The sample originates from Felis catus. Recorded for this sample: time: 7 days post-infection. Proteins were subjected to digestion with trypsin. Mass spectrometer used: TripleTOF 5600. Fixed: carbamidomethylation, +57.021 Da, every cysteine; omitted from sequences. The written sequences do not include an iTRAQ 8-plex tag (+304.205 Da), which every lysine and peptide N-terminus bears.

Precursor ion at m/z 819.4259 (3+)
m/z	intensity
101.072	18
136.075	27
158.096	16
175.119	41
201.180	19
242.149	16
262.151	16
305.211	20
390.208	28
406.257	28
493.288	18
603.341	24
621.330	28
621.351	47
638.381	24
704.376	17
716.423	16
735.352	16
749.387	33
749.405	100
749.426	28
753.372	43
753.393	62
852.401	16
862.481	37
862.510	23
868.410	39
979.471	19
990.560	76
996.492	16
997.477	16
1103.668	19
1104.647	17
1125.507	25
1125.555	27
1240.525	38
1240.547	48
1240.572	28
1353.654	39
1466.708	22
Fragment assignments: imm(Q) 101.07; imm(Y) 136.08; y1 175.12; internal QL 242.15; y2 262.15; intact tag 305.21; y3 390.21; b1 406.26; b2 493.29; b3-H2O 603.34; b3 621.35; b4 749.41; y6 753.39; b5 862.48; y7 868.41; b6 990.56; y8 996.49; y9 1125.51; y10 1240.55; y11 1353.65; y12 1466.71
Best hit: TSQQLQLIDEQDSYIQSR - confident, 99%
Modifications: only the fixed ones; Calculated mass: 2455.2498 Da; Share of listed intensity explained: 63%; Backbone bonds with an ion: 15 of 17; Source protein: t-SNARE coiled-coil homology domain-containing protein (STX5, A0ABI8A902); Location: 252-269; Organism: Felis catus; Precursor neutral mass: 2455.256 Da; Stretches of unproven order: S13-I15